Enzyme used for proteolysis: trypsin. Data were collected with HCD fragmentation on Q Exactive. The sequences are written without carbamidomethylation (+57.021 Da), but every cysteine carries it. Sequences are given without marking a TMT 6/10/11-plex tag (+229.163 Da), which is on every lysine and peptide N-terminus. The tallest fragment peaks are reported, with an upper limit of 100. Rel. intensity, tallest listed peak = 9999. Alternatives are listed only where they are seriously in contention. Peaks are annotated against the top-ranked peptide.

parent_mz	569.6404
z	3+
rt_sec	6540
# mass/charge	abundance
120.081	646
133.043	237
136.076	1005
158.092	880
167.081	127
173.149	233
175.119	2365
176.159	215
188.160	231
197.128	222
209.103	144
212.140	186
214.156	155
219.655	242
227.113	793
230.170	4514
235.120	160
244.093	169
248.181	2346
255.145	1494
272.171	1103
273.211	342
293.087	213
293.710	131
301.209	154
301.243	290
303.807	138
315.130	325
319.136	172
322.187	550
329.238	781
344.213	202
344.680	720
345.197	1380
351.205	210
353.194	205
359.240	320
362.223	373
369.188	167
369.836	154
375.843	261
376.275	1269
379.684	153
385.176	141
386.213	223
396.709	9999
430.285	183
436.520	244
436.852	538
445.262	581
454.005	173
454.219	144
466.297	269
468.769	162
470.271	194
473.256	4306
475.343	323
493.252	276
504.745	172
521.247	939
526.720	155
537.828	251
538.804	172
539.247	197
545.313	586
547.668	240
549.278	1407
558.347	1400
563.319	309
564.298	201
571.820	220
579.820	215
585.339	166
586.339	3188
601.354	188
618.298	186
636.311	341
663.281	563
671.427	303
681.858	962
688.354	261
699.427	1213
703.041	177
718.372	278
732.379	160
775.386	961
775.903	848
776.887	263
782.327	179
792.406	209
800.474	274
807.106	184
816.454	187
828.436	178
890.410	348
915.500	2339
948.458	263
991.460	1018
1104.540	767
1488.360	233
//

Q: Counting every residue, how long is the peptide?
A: Length: 12 residues.

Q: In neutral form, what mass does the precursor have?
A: It is 1705.899 Da, since (m/z − 1.00728) × 3 gives that value.

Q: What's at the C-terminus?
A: Arginine (R).

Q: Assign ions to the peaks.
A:
175.12: y1 +R
272.17: y2 +P
386.21: y3 +N
549.28: y4 +Y
353.19: y5(2+) +R
792.41: y6 +S
396.71: y6(2+)
454.22: y7(2+) +D
504.75: y8(2+) +T
681.86: y11(2+) +QIL
345.20: b1 +D
473.26: b2 +Q
586.34: b3 +I
699.43: b4 +L
800.47: b5 +T
915.50: b6 +D
579.82: b8(2+) +SR
718.37: b10(2+) +YN
158.09: y1-17
255.15: y2-17
369.19: y3-17
688.35: y5-17
344.68: y5-17(2+)
775.39: y6-17
890.41: y7-17
991.46: y8-17
1104.54: y9-17
445.26: a2
558.35: a3
671.43: a4
521.25: int SRYN
136.08: imm Y
230.17: cleaved tag

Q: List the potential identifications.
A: DQILTDSRYNPR
Est. probability: 99%
Could also be: none in contention

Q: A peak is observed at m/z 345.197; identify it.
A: The peak at m/z 345.197 is b1: the first residue (D), charge 1+.